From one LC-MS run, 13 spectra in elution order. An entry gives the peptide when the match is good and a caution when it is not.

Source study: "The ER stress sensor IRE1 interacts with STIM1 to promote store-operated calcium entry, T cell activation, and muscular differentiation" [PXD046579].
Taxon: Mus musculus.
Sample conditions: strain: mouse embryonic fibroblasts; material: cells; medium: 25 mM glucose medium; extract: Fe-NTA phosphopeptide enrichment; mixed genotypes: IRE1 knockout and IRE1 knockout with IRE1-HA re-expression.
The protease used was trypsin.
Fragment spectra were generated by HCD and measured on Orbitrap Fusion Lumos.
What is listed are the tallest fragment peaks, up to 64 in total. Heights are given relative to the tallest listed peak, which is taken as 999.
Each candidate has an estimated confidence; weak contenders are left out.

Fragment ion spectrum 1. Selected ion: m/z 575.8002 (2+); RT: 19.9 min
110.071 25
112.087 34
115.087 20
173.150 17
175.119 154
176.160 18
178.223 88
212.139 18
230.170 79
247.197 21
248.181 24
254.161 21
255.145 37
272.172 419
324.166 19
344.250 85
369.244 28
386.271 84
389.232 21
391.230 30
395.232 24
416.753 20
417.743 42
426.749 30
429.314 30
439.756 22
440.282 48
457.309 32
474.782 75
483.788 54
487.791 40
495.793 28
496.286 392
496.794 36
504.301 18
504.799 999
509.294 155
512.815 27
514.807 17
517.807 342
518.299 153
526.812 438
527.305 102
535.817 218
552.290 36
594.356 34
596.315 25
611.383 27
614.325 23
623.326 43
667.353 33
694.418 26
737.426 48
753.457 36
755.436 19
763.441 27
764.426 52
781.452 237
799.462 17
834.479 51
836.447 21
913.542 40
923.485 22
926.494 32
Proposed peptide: (tmt)-RAPGTS(ph)PR 98%
Modified residues: a TMT 6/10/11-plex tag on the N-terminus and phosphorylation on S6 | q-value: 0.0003 | Taxon: Mus musculus
Marked peaks: 175.119 y1 | 272.172 y2 | 386.271 b1 | 457.309 b2 | 611.383 b4 | 254.161 y2-H2O | 255.145 y2-NH3 | 596.315 y6-H3PO4 | 667.353 y7-H3PO4 | 440.282 b2-NH3 | 594.356 b4-NH3 | 694.418 b5-H2O | 781.452 b6-H3PO4 | 391.230 b6-H3PO4++ | 439.756 b7-H3PO4++ | 429.314 a2 | 526.812 p-H3PO4++ | 112.087 immonium R-NH3 | 230.170 whole tag

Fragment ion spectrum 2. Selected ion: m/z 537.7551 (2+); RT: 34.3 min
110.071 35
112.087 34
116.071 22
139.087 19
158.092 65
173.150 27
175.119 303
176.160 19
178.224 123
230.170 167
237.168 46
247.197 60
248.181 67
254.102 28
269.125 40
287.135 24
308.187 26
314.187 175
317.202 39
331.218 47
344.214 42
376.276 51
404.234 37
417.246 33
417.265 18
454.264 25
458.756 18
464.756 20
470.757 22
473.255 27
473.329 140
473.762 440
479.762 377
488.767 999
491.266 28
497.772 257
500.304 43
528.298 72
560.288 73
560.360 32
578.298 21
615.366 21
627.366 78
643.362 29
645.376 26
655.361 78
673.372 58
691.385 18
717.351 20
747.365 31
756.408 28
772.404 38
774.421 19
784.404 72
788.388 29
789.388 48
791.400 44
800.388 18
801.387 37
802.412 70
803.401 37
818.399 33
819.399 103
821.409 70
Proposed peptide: (tmt)-SSSS(ph)LER 90%; alternatively (tmt)-SSS(ph)SLER 5%
These differ only in where the modification sits.
Modified residues: a TMT 6/10/11-plex tag on the N-terminus and phosphorylation on S4 | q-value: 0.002
Marked peaks for the leading candidate: 175.119 y1 | 417.246 y3 | 317.202 b1 | 404.234 b2 | 491.266 b3 | 158.092 y1-NH3 | 287.135 y2-NH3 | 473.255 b3-H2O | 560.288 b4-H3PO4 | 673.372 b5-H3PO4 | 802.412 b6-H3PO4 | 488.767 p-H3PO4++ | 112.087 immonium R-NH3 | 230.170 whole tag

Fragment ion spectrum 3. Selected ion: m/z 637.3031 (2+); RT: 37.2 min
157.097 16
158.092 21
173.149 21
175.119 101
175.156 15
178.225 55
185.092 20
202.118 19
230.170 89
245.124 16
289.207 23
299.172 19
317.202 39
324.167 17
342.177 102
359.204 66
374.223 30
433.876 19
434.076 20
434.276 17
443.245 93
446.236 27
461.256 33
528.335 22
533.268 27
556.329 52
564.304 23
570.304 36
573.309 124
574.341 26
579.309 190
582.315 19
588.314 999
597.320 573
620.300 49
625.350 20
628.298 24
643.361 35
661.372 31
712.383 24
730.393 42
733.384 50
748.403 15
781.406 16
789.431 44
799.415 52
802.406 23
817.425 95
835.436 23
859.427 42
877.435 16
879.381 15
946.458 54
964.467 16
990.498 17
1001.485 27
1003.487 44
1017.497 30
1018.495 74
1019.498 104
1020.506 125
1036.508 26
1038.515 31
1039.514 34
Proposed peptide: (tmt)-SGS(ph)ISSSPSR 95%
Modified residues: a TMT 6/10/11-plex tag on the N-terminus and phosphorylation on S3 | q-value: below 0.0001 | Taxon: Mus musculus
Marked peaks: 175.119 y1 | 359.204 y3 | 446.236 y4 | 533.268 y5 | 620.300 y6 | 733.384 y7 | 317.202 b1 | 374.223 b2 | 158.092 y1-NH3 | 245.124 y2-NH3 | 342.177 y3-NH3 | 802.406 y8-H3PO4 | 859.427 y9-H3PO4 | 443.245 b3-H3PO4 | 556.329 b4-H3PO4 | 643.361 b5-H3PO4 | 730.393 b6-H3PO4 | 817.425 b7-H3PO4 | 289.207 a1 | 588.314 p-H3PO4++ | 628.298 p-H2O++ | 157.097 int(SP-CO) | 185.092 int(SP) | 230.170 whole tag

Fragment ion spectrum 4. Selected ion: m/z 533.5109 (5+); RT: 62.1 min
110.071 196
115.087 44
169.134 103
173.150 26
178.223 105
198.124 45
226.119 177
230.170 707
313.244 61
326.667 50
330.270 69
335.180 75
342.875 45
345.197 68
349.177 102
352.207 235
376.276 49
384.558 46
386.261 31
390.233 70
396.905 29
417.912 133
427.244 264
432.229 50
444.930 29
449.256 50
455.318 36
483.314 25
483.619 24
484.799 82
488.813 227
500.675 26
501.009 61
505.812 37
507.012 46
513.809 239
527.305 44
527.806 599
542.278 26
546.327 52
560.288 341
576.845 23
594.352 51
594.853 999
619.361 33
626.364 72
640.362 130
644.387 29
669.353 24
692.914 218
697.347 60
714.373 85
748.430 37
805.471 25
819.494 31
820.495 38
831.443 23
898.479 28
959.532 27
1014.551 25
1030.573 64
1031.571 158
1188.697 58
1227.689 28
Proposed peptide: (tmt)-DSQHK(tmt)PQPVPDK(tmt)ENK(tmt) 99%
Modified residues: a TMT 6/10/11-plex tag on the N-terminus, a TMT 6/10/11-plex tag on K5, a TMT 6/10/11-plex tag on K12 and a TMT 6/10/11-plex tag on K15 | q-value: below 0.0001 | Taxon: Mus musculus
Marked peaks: 376.276 y1 | 619.361 y3 | 488.813 y4++ | 546.327 y5++ | 1188.697 y6 | 594.853 y6++ | 396.905 y6+++ | 644.387 y7++ | 692.914 y8++ | 805.471 y10++ | 345.197 b1 | 432.229 b2 | 560.288 b3 | 697.347 b4 | 349.177 b4++ | 527.806 b5++ | 352.207 b5+++ | 384.558 b6+++ | 640.362 b7++ | 427.244 b7+++ | 748.430 y9-NH3++ | 542.278 b3-H2O | 669.353 a4 | 198.124 int(PQ-CO) | 226.119 int(PQ) | 455.318 int(K(tmt)P) | 110.071 immonium H | 230.170 whole tag

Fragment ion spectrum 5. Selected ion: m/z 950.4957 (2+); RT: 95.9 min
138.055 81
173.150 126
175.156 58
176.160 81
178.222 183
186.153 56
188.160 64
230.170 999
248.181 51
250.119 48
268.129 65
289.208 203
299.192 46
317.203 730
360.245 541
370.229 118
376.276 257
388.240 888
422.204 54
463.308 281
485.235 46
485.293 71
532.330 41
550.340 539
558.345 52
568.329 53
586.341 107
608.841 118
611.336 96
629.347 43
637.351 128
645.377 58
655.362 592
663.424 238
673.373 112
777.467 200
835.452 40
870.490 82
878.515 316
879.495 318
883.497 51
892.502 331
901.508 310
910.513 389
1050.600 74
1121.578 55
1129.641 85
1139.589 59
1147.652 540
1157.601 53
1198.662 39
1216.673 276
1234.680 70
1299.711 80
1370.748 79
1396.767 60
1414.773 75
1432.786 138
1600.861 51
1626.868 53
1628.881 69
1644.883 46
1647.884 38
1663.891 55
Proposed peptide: (tmt)-SAPTS(ph)PTATNISSK(tmt) 99%
Modified residues: a TMT 6/10/11-plex tag on the N-terminus, phosphorylation on S5 and a TMT 6/10/11-plex tag on K14 | Taxon: Mus musculus
Marked peaks: 376.276 y1 | 463.308 y2 | 550.340 y3 | 663.424 y4 | 777.467 y5 | 878.515 y6 | 1050.600 y8 | 1147.652 y9 | 317.203 b1 | 388.240 b2 | 485.293 b3 | 586.341 b4 | 532.330 y3-H2O | 1129.641 y9-H2O | 1216.673 y10-H3PO4 | 608.841 y10-H3PO4++ | 1414.773 y12-H3PO4 | 370.229 b2-H2O | 568.329 b4-H2O | 655.362 b5-H3PO4 | 1139.589 b10-H3PO4 | 289.208 a1 | 360.245 a2 | 558.345 a4 | 901.508 p-H3PO4++ | 485.235 int(PTATN) | 230.170 whole tag

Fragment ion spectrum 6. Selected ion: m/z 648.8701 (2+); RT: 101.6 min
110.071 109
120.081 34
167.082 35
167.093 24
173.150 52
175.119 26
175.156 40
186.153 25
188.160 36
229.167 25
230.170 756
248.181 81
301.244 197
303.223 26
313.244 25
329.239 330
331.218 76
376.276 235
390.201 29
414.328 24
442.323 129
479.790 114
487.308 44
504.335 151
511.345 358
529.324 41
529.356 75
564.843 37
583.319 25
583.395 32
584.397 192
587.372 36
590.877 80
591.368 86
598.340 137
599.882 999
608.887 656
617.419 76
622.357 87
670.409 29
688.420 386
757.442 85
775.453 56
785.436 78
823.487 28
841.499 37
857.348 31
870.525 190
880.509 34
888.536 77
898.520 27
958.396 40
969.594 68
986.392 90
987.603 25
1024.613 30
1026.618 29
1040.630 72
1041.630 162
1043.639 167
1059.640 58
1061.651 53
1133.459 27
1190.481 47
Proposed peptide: (tmt)-VIS(ph)PSQK(tmt) 90%; alternatively (tmt)-VLS(ph)PSQK(tmt) 5%
Leucine and isoleucine cannot be told apart here.
Modified residues: a TMT 6/10/11-plex tag on the N-terminus, phosphorylation on S3 and a TMT 6/10/11-plex tag on K7 | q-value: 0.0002
Marked peaks for the leading candidate: 376.276 y1 | 504.335 y2 | 591.368 y3 | 688.420 y4 | 329.239 b1 | 442.323 b2 | 487.308 y2-NH3 | 670.409 y4-H2O | 757.442 y5-H3PO4 | 870.525 y6-H3PO4 | 511.345 b3-H3PO4 | 823.487 b6-H3PO4 | 301.244 a1 | 414.328 a2 | 599.882 p-H3PO4++ | 230.170 whole tag

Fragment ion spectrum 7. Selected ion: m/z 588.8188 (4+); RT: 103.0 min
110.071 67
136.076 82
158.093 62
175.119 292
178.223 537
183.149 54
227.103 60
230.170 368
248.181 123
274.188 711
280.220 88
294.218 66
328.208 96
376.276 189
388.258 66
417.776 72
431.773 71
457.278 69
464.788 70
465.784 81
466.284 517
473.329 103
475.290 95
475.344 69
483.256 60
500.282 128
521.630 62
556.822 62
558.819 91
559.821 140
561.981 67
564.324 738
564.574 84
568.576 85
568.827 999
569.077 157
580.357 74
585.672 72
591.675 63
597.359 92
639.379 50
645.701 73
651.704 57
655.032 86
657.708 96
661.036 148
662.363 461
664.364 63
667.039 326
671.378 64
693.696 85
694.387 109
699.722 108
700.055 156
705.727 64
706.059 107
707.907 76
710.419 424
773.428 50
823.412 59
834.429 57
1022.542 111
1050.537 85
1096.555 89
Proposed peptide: (tmt)-K(tmt)TSSS(ph)PLSC(cam)RPLPEVR 95%
Modified residues: a TMT 6/10/11-plex tag on the N-terminus, a TMT 6/10/11-plex tag on K1, phosphorylation on S5 and carbamidomethylation on C9 | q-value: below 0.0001 | Taxon: Mus musculus
Marked peaks: 175.119 y1 | 274.188 y2 | 500.282 y4 | 710.419 y6 | 662.363 y11++ | 294.218 b1++ | 388.258 b3++ | 431.773 b4++ | 693.696 b14+++ | 158.093 y1-NH3 | 483.256 y4-NH3 | 1096.555 y9-NH3 | 834.429 y15-H3PO4++ | 466.284 b5-H3PO4++ | 564.324 p-H3PO4++++ | 230.170 whole tag | 564.574 p-H3PO4++++ isotope

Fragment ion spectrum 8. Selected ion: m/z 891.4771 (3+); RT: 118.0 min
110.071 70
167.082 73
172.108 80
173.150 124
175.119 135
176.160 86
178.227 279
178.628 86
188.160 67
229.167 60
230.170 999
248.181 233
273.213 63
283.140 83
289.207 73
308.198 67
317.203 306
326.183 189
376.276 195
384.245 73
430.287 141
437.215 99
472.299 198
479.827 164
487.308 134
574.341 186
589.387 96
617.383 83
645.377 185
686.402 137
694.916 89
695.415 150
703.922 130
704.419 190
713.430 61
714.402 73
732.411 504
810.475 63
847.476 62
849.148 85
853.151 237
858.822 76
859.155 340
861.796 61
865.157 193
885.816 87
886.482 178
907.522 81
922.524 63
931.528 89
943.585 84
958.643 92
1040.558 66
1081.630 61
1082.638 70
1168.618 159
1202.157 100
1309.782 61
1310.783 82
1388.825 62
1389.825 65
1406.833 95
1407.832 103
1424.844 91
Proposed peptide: (tmt)-SIGSASPGPGQPPLSS(ph)PTRGGVK(tmt) 85%; alternatively (tmt)-SIGSASPGPGQPPLS(ph)SPTRGGVK(tmt) 15%
These differ only in where the modification sits.
Modified residues: a TMT 6/10/11-plex tag on the N-terminus, phosphorylation on S16 and a TMT 6/10/11-plex tag on K23 | Taxon: Mus musculus
Marked peaks for the leading candidate: 376.276 y1 | 589.387 y4 | 943.585 y7 | 472.299 y7++ | 317.203 b1 | 430.287 b2 | 487.308 b3 | 574.341 b4 | 645.377 b5 | 732.411 b6 | 886.482 b8 | 1040.558 b10 | 1168.618 b11 | 1309.782 y11-H3PO4 | 1406.833 y12-H3PO4 | 703.922 y12-H3PO4++ | 714.402 b6-H2O | 289.207 a1 | 617.383 a5 | 704.419 a6 | 858.822 p-H3PO4+++ | 283.140 int(PGQ) | 308.198 int(PPL) | 437.215 int(PGPGQ) | 230.170 whole tag | 1310.783 y11-H3PO4 isotope | 1407.832 y12-H3PO4 isotope

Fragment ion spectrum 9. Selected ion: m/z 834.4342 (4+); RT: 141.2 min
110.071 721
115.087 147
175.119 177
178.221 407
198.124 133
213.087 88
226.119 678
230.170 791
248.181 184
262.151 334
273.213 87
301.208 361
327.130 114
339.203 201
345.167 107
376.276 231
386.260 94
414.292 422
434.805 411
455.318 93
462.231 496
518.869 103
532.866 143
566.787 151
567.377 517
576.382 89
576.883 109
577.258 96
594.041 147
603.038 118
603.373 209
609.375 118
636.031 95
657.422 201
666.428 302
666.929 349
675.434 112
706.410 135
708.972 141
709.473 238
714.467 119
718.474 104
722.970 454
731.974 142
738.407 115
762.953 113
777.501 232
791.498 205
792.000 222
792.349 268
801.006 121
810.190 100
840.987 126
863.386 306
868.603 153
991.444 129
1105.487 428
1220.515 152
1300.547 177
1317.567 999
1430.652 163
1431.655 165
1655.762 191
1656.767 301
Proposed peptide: (tmt)-ALPK(tmt)PVS(ph)PTLHPQLPDNQASQDAESR 95%; alternatively (tmt)-ALPK(tmt)PVSPT(ph)LHPQLPDNQASQDAESR 5%
These differ only in where the modification sits.
Modified residues: a TMT 6/10/11-plex tag on the N-terminus, a TMT 6/10/11-plex tag on K4 and phosphorylation on S7
Marked peaks for the leading candidate: 175.119 y1 | 262.151 y2 | 462.231 y4 | 577.258 y5 | 792.349 y7 | 863.386 y8 | 991.444 y9 | 1105.487 y10 | 1220.515 y11 | 1317.567 y12 | 1430.652 y13 | 1655.762 y15 | 301.208 b1 | 414.292 b2 | 868.603 b4 | 434.805 b4++ | 532.866 b6++ | 1300.547 y12-NH3 | 567.377 b7-H3PO4++ | 666.428 b9-H3PO4++ | 706.410 b9-H2O++ | 722.970 b10-H3PO4++ | 762.953 b10-H2O++ | 791.498 b11-H3PO4++ | 273.213 a1 | 198.124 int(PQ-CO) | 213.087 int(PD) | 226.119 int(PQ) | 327.130 int(PDN) | 339.203 int(PQL) | 455.318 int(PK(tmt)) | 110.071 immonium H | 230.170 whole tag | 666.929 b9-H3PO4++ isotope | 792.000 b11-H3PO4++ isotope | 1431.655 y13 isotope | 1656.767 y15 isotope

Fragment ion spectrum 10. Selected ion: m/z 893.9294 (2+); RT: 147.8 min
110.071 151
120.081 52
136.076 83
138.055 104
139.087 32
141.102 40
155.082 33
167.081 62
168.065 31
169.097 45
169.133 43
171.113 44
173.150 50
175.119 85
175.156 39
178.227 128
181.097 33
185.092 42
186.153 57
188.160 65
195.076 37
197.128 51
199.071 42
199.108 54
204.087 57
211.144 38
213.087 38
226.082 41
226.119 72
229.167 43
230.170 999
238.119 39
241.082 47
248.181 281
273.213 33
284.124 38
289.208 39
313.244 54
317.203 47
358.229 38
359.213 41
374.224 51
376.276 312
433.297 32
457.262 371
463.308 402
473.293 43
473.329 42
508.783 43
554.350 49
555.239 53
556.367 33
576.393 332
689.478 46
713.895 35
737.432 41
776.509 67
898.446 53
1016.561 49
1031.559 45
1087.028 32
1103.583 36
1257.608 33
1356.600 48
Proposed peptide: (tmt)-SAS(ph)FDREDHGK(tmt) 90%
Modified residues: a TMT 6/10/11-plex tag on the N-terminus, phosphorylation on S3 and a TMT 6/10/11-plex tag on K11 | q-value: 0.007 | Taxon: Mus musculus
Marked peaks: 376.276 y1 | 433.297 y2 | 317.203 b1 | 555.239 b3 | 457.262 b3-H3PO4 | 289.208 a1 | 110.071 immonium H | 120.081 immonium F | 230.170 whole tag

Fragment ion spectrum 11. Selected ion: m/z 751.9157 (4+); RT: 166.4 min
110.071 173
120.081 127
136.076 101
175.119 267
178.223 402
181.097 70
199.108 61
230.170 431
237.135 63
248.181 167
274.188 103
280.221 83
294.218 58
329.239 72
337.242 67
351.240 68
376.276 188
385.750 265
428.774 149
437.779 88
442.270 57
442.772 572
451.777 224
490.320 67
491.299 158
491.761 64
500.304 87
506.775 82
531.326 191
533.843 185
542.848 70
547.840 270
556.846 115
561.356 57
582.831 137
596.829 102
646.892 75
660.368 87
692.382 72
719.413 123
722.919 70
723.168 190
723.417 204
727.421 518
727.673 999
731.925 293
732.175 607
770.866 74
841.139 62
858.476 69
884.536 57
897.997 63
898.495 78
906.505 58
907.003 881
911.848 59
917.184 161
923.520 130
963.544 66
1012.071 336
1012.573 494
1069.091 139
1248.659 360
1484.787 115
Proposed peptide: (tmt)-K(tmt)NS(ph)NPLPTLPRPSGTFVEGSIVR 99%
Modified residues: a TMT 6/10/11-plex tag on the N-terminus, a TMT 6/10/11-plex tag on K1 and phosphorylation on S3 | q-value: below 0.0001 | Taxon: Mus musculus
Marked peaks: 175.119 y1 | 274.188 y2 | 531.326 y5 | 660.368 y6 | 906.505 y8 | 1248.659 y12 | 858.476 y16++ | 907.003 y17++ | 963.544 y18++ | 1012.071 y19++ | 1069.091 y20++ | 294.218 b1++ | 351.240 b2++ | 491.761 b4++ | 596.829 b6++ | 1484.787 y14-NH3 | 897.997 y17-H2O++ | 898.495 y17-NH3++ | 385.750 b3-H3PO4++ | 884.536 b4-H3PO4 | 442.772 b4-H3PO4++ | 491.299 b5-H3PO4++ | 547.840 b6-H3PO4++ | 646.892 b8-H3PO4++ | 727.421 p-H3PO4++++ | 181.097 int(PT-H2O) | 199.108 int(PT) | 120.081 immonium F | 230.170 whole tag | 727.673 p-H3PO4++++ isotope | 1012.573 y19++ isotope

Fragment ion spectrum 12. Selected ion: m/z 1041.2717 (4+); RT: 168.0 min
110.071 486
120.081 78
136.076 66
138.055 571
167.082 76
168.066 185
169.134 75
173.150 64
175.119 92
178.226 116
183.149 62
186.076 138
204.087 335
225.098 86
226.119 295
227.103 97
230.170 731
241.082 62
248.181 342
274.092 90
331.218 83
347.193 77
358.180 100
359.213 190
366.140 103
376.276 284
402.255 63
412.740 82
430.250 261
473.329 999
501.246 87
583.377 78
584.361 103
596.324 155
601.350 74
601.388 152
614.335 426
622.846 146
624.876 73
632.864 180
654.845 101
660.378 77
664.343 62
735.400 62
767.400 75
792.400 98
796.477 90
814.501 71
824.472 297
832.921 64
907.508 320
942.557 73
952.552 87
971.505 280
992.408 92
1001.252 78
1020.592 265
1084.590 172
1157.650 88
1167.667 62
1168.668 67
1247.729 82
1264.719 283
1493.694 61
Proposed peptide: (tmt)-EAPSPLM(ox)IHSPQMPQFQSLTHQS(ph)PPQQNVQPK(tmt) 65%; alternatively (tmt)-EAPSPLM(ox)IHSPQMPQFQS(ph)LTHQSPPQQNVQPK(tmt) 20%; alternatively (tmt)-EAPSPLM(ox)IHSPQMPQFQSLT(ph)HQSPPQQNVQPK(tmt) 10%
These differ only in where the modification sits.
Taxon: Mus musculus
Marked peaks for the leading candidate: 376.276 y1 | 473.329 y2 | 601.388 y3 | 814.501 y5 | 942.557 y6 | 1167.667 y8 | 1264.719 y9 | 632.864 y9++ | 359.213 b1 | 430.250 b2 | 614.335 b4 | 824.472 b6 | 971.505 b7 | 1084.590 b8 | 654.845 b10++ | 767.400 b12++ | 832.921 b13++ | 583.377 y3-H2O | 584.361 y3-NH3 | 596.324 b4-H2O | 907.508 b7-CH4SO | 1020.592 b8-CH4SO | 1157.650 b9-CH4SO | 331.218 a1 | 402.255 a2 | 796.477 a6 | 225.098 int(HS) | 226.119 int(PQ) | 358.180 int(PLM(ox)) | 501.246 int(PQFQ) | 664.343 int(PPQQNV) | 110.071 immonium H | 120.081 immonium F | 230.170 whole tag | 1168.668 y8 isotope

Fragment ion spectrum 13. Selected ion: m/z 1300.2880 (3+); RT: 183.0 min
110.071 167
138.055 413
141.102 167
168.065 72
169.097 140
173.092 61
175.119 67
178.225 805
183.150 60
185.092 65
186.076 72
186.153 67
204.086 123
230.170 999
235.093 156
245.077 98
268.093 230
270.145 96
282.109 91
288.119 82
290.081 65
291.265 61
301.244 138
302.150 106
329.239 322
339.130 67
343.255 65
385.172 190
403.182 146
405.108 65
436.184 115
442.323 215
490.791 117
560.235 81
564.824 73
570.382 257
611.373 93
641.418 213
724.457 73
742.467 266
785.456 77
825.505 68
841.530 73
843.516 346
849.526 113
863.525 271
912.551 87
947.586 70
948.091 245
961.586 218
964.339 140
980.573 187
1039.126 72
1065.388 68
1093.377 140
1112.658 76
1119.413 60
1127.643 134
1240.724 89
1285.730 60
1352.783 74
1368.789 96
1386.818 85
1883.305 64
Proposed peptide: (tmt)-VIQATTHFLQK(tmt)PVPGFEEC(cam)EDEVTS(ph)DPATD 60%; alternatively (tmt)-VIQATTHFLQK(tmt)PVPGFEEC(cam)EDEVT(ph)SDPATD 30%
These differ only in where the modification sits.
Taxon: Mus musculus
Marked peaks for the leading candidate: 235.093 y2 | 403.182 y4 | 329.239 b1 | 442.323 b2 | 570.382 b3 | 641.418 b4 | 742.467 b5 | 843.516 b6 | 980.573 b7 | 490.791 b7++ | 1127.643 b8 | 1240.724 b9 | 1368.789 b10 | 863.525 b11++ | 961.586 b13++ | 288.119 y3-H2O | 385.172 y4-H2O | 724.457 b5-H2O | 825.505 b6-H2O | 301.244 a1 | 270.145 int(PAT) | 302.150 int(PGF) | 405.108 int(C(cam)ED) | 560.235 int(PGFEE) | 110.071 immonium H | 230.170 whole tag